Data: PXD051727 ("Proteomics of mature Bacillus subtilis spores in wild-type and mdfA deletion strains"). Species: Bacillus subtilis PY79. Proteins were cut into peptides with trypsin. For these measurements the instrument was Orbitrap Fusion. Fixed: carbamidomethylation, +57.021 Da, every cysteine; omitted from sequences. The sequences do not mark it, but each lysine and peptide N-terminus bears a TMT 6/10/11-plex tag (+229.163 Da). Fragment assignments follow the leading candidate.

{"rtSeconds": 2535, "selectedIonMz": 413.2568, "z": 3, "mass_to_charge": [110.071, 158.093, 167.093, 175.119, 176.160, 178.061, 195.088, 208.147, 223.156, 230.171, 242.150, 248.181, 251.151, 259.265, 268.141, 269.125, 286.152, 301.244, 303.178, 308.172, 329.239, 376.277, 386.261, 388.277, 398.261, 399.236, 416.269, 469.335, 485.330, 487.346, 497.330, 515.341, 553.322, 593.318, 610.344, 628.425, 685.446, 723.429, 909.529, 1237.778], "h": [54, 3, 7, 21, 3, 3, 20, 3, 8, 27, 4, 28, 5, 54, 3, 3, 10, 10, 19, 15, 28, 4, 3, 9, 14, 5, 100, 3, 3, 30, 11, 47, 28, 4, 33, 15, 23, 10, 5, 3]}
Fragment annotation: b2+ at 416.269 | imm. H at 110.071 | b3+ at 515.341 | y5+ at 610.344 | a3+ at 487.346 | b1+ at 329.239 | y4+ at 553.322 | cleaved tag at 230.171 | b5+ at 685.446 | y1+ at 175.119 | int GH at 195.088 | y2+ at 303.178 | int LGH at 308.172 | b4+ at 628.425 | b2-H2O+ at 398.261 | b3-H2O+ at 497.330 | y6+ at 723.429 | a1+ at 301.244 | y2-NH3+ at 286.152 | a2+ at 388.277 | int HI-CO at 223.156 | int GH-CO at 167.093 | y3-NH3+ at 399.236 | y8+ at 909.529 | int HI at 251.151 | int IQ at 242.150 | y5-NH3+ at 593.318 | y1-NH3+ at 158.093
Best candidate: VSVLGHIQR
Conf.: 99%
Also possible: -
Mods: only the fixed ones
Chemical formula: C52[13C]4H97N16[15N]O14
Precursor error: -1.6 ppm
Backbone bonds with an ion: 7 of 8
From protein: ATP-dependent 6-phosphofructokinase (pfkA, O34529)
Species: Bacillus subtilis